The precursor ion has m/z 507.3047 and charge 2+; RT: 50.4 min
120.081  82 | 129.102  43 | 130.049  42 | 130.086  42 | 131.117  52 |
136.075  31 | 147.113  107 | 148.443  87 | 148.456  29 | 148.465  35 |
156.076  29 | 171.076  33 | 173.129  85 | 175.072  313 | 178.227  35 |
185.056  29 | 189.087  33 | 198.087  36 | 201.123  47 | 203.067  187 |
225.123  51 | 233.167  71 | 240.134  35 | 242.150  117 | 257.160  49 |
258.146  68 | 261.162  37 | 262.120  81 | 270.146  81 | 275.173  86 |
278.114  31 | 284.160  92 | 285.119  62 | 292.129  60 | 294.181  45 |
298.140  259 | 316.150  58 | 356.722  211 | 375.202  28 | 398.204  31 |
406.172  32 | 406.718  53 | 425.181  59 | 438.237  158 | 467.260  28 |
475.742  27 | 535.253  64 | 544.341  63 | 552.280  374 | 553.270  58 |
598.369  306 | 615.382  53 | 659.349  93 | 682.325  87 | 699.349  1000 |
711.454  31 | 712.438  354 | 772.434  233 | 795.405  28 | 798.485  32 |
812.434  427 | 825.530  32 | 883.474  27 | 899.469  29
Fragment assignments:
y1+ +K: 147.11
y5+: 544.34
y6+ +A: 615.38
y7+ +P: 712.44
y7++: 356.72
y8+ +L: 825.53
b2+ +ST: 189.09
y1-H2O+: 129.10
y1-NH3+: 130.09
b2-H2O+: 171.08
b3-H2O+: 284.16
Top candidate: STLPAGIQVK (likely, 70%) / STLPAGIVQK (unlikely, 25%)
Observed mass: 1012.595 Da

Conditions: The proteins underwent trypsin digestion. The instrument in this experiment was Orbitrap Fusion Lumos; ions were fragmented by HCD.